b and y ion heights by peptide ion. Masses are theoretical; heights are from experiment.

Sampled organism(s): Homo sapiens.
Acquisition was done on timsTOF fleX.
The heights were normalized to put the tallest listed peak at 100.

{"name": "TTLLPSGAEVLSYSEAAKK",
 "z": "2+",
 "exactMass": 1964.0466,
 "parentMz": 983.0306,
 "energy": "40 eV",
 "peak_list": [[316.187,100,"b3"],[429.271,91,"b4"],[633.357,68,"y6"],[969.525,92,"b10"],[1295.684,33,"y12"],[1536.790,73,"y15"]]}

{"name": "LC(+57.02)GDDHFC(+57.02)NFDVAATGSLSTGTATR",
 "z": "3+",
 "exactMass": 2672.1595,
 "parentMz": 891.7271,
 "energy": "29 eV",
 "peak_list": [[276.167,35,"y2"],[347.204,67,"y3"],[446.170,35,"b4"],[448.251,60,"y4"],[505.273,83,"y5"],[526.273,96,"y11++"],[561.791,45,"y12++"],[606.321,79,"y6"],[633.737,72,"b10++"],[691.250,71,"b11++"],[693.353,100,"y7"],[740.785,70,"b12++"],[776.303,70,"b13++"],[806.437,55,"y8"],[811.822,79,"b14++"],[862.346,74,"b15++"],[890.856,41,"b16++"],[893.469,58,"y9"],[934.372,48,"b17++"],[950.490,45,"y10"],[990.914,68,"b18++"],[1034.430,58,"b19++"],[1051.538,47,"y11"],[1084.954,44,"b20++"],[1113.465,50,"b21++"],[1122.575,36,"y12"],[1193.612,49,"y13"],[1199.507,53,"b23++"],[1200.530,49,"y23++"],[1250.031,74,"b24++"],[1292.680,39,"y14"]]}

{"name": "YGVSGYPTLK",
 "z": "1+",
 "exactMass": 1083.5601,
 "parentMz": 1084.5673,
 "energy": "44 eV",
 "peak_list": [[458.297,84,"y4"],[621.361,83,"y5"],[627.277,46,"b6"],[765.414,100,"y7"],[825.378,68,"b8"],[864.483,39,"y8"],[938.462,56,"b9"]]}

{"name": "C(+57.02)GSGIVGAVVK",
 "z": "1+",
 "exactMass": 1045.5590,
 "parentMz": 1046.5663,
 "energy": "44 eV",
 "peak_list": [[362.113,73,"b4"],[416.287,54,"y4"],[473.308,41,"y5"],[702.324,100,"b8"],[801.392,40,"b9"]]}

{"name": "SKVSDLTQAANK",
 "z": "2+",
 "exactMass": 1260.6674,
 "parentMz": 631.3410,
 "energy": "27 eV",
 "peak_list": [[216.134,62,"b2"],[315.203,61,"b3"],[403.230,46,"y4"],[517.262,100,"b5"],[632.336,67,"y6"],[745.420,42,"y7"],[859.452,30,"b8"],[860.447,45,"y8"],[947.479,25,"y9"],[1046.548,46,"y10"]]}

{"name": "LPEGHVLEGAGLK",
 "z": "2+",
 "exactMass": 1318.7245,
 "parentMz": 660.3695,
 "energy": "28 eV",
 "peak_list": [[340.187,53,"b3"],[445.277,75,"y5"],[534.267,100,"b5"],[574.320,60,"y6"],[633.336,49,"b6"],[687.404,65,"y7"],[786.472,81,"y8"],[923.531,55,"y9"],[980.552,55,"y10"],[1060.542,34,"b11"],[1109.595,51,"y11"],[1173.626,60,"b12"],[1206.648,22,"y12"]]}

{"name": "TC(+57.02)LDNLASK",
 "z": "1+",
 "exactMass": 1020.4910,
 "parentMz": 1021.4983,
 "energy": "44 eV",
 "peak_list": [[305.182,51,"y3"],[490.197,95,"b4"],[604.240,33,"b5"],[647.336,81,"y6"],[717.324,51,"b6"],[760.420,24,"y7"],[788.361,100,"b7"],[920.451,70,"y8"]]}

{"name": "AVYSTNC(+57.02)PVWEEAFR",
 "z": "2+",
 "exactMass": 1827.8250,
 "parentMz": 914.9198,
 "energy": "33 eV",
 "peak_list": [[421.208,93,"b4"],[522.256,100,"b5"],[522.267,58,"y4"],[636.299,13,"b6"],[651.310,79,"y5"],[796.329,62,"b7"],[837.389,72,"y6"],[936.457,86,"y7"],[992.451,27,"b9"],[1033.510,79,"y8"],[1178.530,10,"b10"],[1307.573,41,"b11"],[1654.721,29,"b14"]]}